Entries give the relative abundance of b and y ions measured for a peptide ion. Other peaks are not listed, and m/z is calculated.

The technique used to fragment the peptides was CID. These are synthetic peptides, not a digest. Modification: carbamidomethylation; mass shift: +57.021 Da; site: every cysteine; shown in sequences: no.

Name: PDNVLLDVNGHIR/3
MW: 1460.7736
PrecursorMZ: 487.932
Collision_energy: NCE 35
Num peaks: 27
175.119 16 y1
213.087 22 b2
241.645 4 y4^2+
288.203 15 y2
298.667 10 y5^2+
327.130 18 b3
348.201 35 y6^2+
405.714 22 y7^2+
425.262 43 y3
426.198 31 b4
462.257 26 y8^2+
482.283 100 y4
539.282 22 b5
568.333 16 y10^2+
587.796 7 b11^2+
596.326 54 y5
625.354 68 y11^2+
644.338 7 b12^2+
652.366 21 b6
682.868 44 y12^2+
695.395 12 y6
767.393 37 b7
810.422 18 y7
866.462 3 b8
923.506 6 y8
1036.590 3 y9
1037.526 3 b10

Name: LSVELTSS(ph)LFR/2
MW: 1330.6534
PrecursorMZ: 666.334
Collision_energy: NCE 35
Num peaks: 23
201.123 11 b2
300.192 8 b3
322.187 30 y2
345.155 3 y5^2+
395.678 6 y6^2+
429.234 25 b4
435.271 20 y3
452.220 7 y7^2+
542.318 24 b5
566.276 41 y9^2+
602.270 80 y4
609.792 5 y10^2+
643.366 30 b6
689.302 40 y5
730.398 9 b7
790.349 100 y6
897.396 1 b8
903.434 54 y7
1010.481 10 b9
1032.476 30 y8
1131.545 11 y9
1157.549 7 b10
1218.577 4 y10

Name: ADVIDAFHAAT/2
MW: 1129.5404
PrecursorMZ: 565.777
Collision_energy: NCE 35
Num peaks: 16
286.140 18 b3
399.224 23 b4
435.211 2 b8^2+
470.730 9 b9^2+
472.745 7 y9^2+
506.248 100 b10^2+
514.251 20 b5
546.267 11 y5
585.288 5 b6
617.304 16 y6
732.356 43 b7
845.415 18 y8
869.415 5 b8
940.452 5 b9
944.484 5 y9
1011.489 36 b10

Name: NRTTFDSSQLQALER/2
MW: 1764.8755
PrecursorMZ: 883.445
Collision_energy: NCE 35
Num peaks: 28
271.151 1 b2
411.691 1 b7^2+
417.246 2 y3
488.283 2 y4
519.236 2 b9^2+
575.778 2 b10^2+
616.341 3 y5
620.315 3 b5
639.807 1 b11^2+
647.325 1 y11^2+
675.326 2 b12^2+
729.425 4 y6
735.342 73 b6
822.374 3 b7
826.424 3 y14^2+
857.484 5 y7
944.516 4 y8
1031.548 100 y9
1037.465 3 b9
1146.575 10 y10
1150.549 4 b10
1278.607 4 b11
1293.643 3 y11
1349.644 3 b12
1394.691 5 y12
1462.729 3 b13
1495.739 9 y13
1591.771 13 b14

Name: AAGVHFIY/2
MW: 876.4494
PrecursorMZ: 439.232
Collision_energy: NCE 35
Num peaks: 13
143.081 4 b2
182.081 51 y1
200.103 2 b3
295.165 3 y2
348.695 9 b7^2+
368.195 3 y6^2+
403.713 2 y7^2+
579.293 3 y4
583.299 3 b6
678.361 3 y5
696.383 100 b7
735.382 21 y6
806.420 1 y7

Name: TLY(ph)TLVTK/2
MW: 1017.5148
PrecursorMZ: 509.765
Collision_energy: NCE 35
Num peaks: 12
215.139 13 b2
248.160 5 y2
347.229 5 y3
458.169 4 b3
459.241 11 y7^2+
460.313 2 y4
559.216 2 b4
561.361 9 y5
672.300 2 b5
771.369 3 b6
804.390 100 y6
917.474 2 y7

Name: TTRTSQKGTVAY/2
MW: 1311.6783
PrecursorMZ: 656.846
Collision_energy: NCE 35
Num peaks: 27
203.103 2 b2
253.118 10 y2
352.187 3 y3
359.204 32 b3
402.222 8 b7^2+
427.224 1 y8^2+
430.733 13 b8^2+
453.234 3 y4
460.251 16 b4
477.748 4 y9^2+
481.257 25 b9^2+
510.256 4 y5
530.791 77 b10^2+
547.283 20 b5
555.799 6 y10^2+
566.309 81 b11^2+
606.323 4 y11^2+
638.351 28 y6
675.342 100 b6
766.409 2 y7
803.437 83 b7
853.441 3 y8
860.458 22 b8
954.489 9 y9
961.506 18 b9
1060.575 7 b10
1131.612 2 b11

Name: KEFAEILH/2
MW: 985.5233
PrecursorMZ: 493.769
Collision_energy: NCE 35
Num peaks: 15
156.077 61 y1
258.145 8 b2
269.161 21 y2
303.150 2 b5^2+
382.245 20 y3
405.213 8 b3
416.234 2 b7^2+
476.250 31 b4
511.287 10 y4
582.325 23 y5
605.293 13 b5
718.377 20 b6
729.393 89 y6
831.461 100 b7
858.436 97 y7

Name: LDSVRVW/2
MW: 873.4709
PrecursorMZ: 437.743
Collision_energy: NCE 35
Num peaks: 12
205.097 23 y1
229.118 53 b2
304.166 6 y2
316.150 8 b3
323.687 4 y5^2+
415.219 11 b4
460.267 30 y3
559.335 11 y4
571.320 6 b5
646.367 100 y5
670.388 26 b6
761.394 15 y6

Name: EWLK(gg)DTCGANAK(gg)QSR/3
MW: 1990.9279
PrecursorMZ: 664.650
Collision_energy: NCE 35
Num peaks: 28
262.151 10 y2
316.129 6 b2
352.196 9 y5^2+
390.210 25 y3
393.693 2 b5^2+
409.217 18 y6^2+
429.213 3 b3
444.736 11 y7^2+
473.247 19 y8^2+
524.232 3 b7^2+
553.262 30 y9^2+
588.261 6 b9^2+
603.786 59 y10^2+
632.347 48 y4
645.283 7 b10^2+
680.801 2 b11^2+
703.385 18 y5
782.368 100 y12^2+
786.378 4 b5
801.870 4 b12^2+
817.427 23 y6
838.910 61 y13^2+
865.899 3 b13^2+
887.426 2 b6
888.465 5 y7
909.415 2 b14^2+
931.950 5 y14^2+
945.486 13 y8

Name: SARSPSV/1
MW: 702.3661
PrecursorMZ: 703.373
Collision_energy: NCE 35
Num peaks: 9
205.118 4 y2
302.171 65 y3
315.178 100 b3
389.203 38 y4
402.210 88 b4
499.262 19 b5
545.304 36 y5
586.294 89 b6
616.341 12 y6

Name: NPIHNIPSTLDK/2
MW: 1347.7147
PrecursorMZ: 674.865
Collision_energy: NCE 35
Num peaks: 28
212.103 3 b2
262.140 8 y2
325.187 17 b3
330.682 2 y6^2+
375.224 4 y3
393.716 3 b7^2+
444.245 3 y8^2+
462.246 17 b4
476.271 3 y4
487.756 1 b9^2+
512.775 57 y9^2+
544.298 4 b10^2+
563.304 5 y5
569.317 37 y10^2+
576.289 13 b5
601.812 5 b11^2+
617.843 40 y11^2+
660.356 74 y6
689.373 29 b6
773.440 21 y7
786.426 2 b7
873.458 2 b8
887.483 63 y8
974.505 3 b9
1024.542 100 y9
1087.589 9 b10
1137.626 7 y10
1202.616 11 b11

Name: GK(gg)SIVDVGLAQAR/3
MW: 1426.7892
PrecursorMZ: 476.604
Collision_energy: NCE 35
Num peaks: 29
175.119 2 y1
187.611 5 y3^2+
223.130 4 y4^2+
246.156 11 y2
279.672 11 y5^2+
300.167 6 b2
308.182 18 y6^2+
357.716 20 y7^2+
374.215 43 y3
387.199 2 b3
407.227 37 b7^2+
415.230 11 y8^2+
435.738 24 b8^2+
445.252 100 y4
464.764 7 y9^2+
492.280 28 b9^2+
500.283 6 b4
527.798 26 b10^2+
558.336 22 y5
564.822 2 y11^2+
591.828 17 b11^2+
599.351 14 b5
615.357 54 y6
627.346 7 b12^2+
714.426 18 y7
813.446 11 b7
829.453 1 y8
870.468 11 b8
983.552 2 b9

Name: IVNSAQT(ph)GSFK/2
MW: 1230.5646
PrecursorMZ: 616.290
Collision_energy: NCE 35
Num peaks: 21
213.160 21 b2
294.181 4 y2
327.203 13 b3
374.157 1 y6^2+
381.213 5 y3
409.676 2 y7^2+
414.235 5 b4
438.235 13 y4
453.192 3 y8^2+
485.272 15 b5
510.213 71 y9^2+
559.748 23 y10^2+
747.307 23 y6
794.344 2 b7
818.344 26 y7
851.366 3 b8
905.376 36 y8
938.398 4 b9
1019.419 100 y9
1085.466 4 b10
1118.488 3 y10